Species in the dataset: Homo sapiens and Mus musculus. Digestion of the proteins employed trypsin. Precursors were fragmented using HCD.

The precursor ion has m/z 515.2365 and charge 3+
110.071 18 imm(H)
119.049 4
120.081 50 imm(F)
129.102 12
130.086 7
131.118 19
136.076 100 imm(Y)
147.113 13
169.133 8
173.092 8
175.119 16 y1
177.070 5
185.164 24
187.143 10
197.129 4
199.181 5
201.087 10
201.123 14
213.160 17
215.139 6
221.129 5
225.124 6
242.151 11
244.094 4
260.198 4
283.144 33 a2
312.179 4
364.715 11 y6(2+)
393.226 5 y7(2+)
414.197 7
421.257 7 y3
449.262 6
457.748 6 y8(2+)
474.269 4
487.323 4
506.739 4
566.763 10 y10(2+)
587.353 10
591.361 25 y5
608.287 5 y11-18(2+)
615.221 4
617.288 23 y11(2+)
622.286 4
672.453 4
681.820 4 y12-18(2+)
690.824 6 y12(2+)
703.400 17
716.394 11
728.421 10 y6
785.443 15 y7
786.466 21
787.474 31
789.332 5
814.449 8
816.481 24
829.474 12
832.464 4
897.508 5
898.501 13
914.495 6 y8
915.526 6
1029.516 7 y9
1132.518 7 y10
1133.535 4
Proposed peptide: YFTCDEGHGIFVR
How sure: firm, 99%
Next best: nothing close
PTMs: none; Elemental formula: C70H98N18O20S; Calculated monoisotopic mass: 1542.6925 Da; Share of listed intensity explained: 47%; Bonds covered: 10 of 12; Precursor neutral mass: 1542.688 Da